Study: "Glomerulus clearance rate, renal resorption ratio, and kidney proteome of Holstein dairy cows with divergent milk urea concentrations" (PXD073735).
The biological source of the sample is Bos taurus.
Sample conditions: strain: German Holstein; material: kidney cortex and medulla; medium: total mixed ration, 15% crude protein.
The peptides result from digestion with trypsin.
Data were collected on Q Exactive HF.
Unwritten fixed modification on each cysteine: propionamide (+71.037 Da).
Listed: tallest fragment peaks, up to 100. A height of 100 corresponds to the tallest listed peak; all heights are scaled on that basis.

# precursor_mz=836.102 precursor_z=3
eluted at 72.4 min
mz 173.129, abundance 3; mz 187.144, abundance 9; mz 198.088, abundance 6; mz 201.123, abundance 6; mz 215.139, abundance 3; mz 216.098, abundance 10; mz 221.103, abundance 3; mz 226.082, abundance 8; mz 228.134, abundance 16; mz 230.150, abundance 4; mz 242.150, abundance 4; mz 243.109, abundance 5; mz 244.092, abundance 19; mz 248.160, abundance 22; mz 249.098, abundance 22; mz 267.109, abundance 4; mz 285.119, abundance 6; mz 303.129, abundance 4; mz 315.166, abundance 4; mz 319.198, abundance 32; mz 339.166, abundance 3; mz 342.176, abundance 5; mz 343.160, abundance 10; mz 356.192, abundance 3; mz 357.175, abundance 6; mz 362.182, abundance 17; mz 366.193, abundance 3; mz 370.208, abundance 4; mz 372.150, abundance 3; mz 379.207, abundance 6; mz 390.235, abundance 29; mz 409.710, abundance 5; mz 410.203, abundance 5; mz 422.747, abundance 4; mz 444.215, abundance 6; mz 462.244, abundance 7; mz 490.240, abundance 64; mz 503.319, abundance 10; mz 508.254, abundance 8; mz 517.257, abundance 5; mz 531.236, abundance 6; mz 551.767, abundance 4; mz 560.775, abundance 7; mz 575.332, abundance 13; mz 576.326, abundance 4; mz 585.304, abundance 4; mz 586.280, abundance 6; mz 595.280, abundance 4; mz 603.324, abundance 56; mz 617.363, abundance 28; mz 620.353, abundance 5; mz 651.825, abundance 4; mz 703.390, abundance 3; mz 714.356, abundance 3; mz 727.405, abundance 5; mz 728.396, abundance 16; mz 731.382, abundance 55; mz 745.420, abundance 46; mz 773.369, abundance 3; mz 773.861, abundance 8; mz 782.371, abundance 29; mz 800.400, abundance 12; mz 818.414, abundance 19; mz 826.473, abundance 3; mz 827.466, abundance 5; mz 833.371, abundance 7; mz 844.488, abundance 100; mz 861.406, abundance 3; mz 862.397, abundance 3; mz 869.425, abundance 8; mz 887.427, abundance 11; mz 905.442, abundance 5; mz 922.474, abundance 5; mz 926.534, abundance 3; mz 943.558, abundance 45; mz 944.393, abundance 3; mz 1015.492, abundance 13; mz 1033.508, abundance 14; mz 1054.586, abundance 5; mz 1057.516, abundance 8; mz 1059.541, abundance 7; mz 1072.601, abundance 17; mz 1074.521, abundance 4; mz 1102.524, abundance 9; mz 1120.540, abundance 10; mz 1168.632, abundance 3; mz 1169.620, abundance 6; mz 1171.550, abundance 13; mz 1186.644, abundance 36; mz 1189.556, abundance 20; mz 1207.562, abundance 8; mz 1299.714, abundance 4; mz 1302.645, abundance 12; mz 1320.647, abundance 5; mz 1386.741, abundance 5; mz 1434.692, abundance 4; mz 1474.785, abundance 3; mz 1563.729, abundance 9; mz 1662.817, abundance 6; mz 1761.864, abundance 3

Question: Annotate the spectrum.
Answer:
248.16 → y2
319.20 → y3
390.24 → y4
503.32 → y5
617.36 → y6
745.42 → y7
844.49 → y8
422.75 → y8++
943.56 → y9
1072.60 → y10
1186.64 → y11
1299.71 → y12
1386.74 → y13
249.10 → b2
362.18 → b3
490.24 → b4
603.32 → b5
731.38 → b6
366.19 → b6++
818.41 → b7
409.71 → b7++
905.44 → b8
1033.51 → b9
517.26 → b9++
1120.54 → b10
560.78 → b10++
1207.56 → b11
1320.65 → b12
1434.69 → b13
1563.73 → b14
782.37 → b14++
1662.82 → b15
1761.86 → b16
230.15 → y2-H2O
727.41 → y7-H2O
728.40 → y7-NH3
826.47 → y8-H2O
827.47 → y8-NH3
926.53 → y9-NH3
1054.59 → y10-H2O
1168.63 → y11-H2O
1169.62 → y11-NH3
714.36 → b6-NH3
800.40 → b7-H2O
887.43 → b8-H2O
444.22 → b8-H2O++
1015.49 → b9-H2O
508.25 → b9-H2O++
1102.52 → b10-H2O
551.77 → b10-H2O++
1189.56 → b11-H2O
595.28 → b11-H2O++
1302.65 → b12-H2O
651.83 → b12-H2O++
773.37 → b14-H2O++
773.86 → b14-NH3++
221.10 → a2
462.24 → a4
575.33 → a5
703.39 → a6
173.13 → internal SL-CO
198.09 → internal QS-H2O
201.12 → internal SL
216.10 → internal QS
226.08 → internal NE-H2O
228.13 → internal LN
242.15 → internal LQ
243.11 → internal QN
244.09 → internal NE
285.12 → internal QSS-H2O
303.13 → internal QSS
315.17 → internal SLN
339.17 → internal LNE-H2O
342.18 → internal VQN
343.16 → internal NEV
356.19 → internal QNL
357.18 → internal LNE
370.21 → internal QIQ
379.21 → internal HLQ

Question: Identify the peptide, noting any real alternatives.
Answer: [-17.0265]-QHLQIQSSQSSLNEVVQNLAATK
How sure: confident, 99%

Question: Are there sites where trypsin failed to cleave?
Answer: Zero missed sites.

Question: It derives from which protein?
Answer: Glycine N-phenylacetyltransferase (O77512), residues 99 to 121 (shared; other genes: 1).

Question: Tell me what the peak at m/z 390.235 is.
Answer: At m/z 390.235: y4, corresponding to the last 4 residues (AATK), charge 1+.

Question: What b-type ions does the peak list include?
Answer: b2, b3, b4, b5, b6, b7, b8, b9, b10, b11, b12, b13, b14, b15 and b16.